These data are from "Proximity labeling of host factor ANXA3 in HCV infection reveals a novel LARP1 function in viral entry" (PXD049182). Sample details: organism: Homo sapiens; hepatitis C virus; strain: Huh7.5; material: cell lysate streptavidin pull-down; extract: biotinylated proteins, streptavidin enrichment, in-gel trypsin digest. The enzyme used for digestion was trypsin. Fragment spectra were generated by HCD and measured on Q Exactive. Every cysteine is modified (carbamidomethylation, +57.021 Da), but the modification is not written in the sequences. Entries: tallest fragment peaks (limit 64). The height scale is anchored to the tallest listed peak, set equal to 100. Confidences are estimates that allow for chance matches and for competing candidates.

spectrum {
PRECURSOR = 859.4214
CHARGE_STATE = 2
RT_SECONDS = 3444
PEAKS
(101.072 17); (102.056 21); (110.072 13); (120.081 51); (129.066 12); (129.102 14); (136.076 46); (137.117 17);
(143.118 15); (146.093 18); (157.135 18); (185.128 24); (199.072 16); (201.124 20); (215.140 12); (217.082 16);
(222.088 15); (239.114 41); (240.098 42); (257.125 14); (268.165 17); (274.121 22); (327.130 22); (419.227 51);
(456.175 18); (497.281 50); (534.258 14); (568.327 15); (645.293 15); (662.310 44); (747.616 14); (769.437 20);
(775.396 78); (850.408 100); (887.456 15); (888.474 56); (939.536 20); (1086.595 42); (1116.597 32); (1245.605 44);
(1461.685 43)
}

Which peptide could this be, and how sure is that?
QQSEEDLLLQDFSR(+10), 0.99

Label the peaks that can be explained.
101.072: a1; 102.056: imm(E); 120.081: imm(F); 185.128: y1; 199.072: internal SE-H2O; 217.082: internal SE; 239.114: b2-H2O; 240.098: b2-NH3; 257.125: b2; 327.130: b3-NH3; 419.227: y3; 456.175: b4-NH3; 534.258: y4; 645.293: y5-NH3; 662.310: y5; 775.396: y6; 850.408: precursor-H2O++; 888.474: y7; 1116.597: y9; 1461.685: y12

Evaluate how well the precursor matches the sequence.
Computed m/z 859.4170, giving +5.1 ppm error.

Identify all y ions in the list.
y1, y3, y4, y5, y6, y7, y9 and y12.

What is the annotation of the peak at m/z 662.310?
The ion y5 gives the peak at m/z 662.310; it corresponds to the last 5 residues (QDFSR), charge 1+.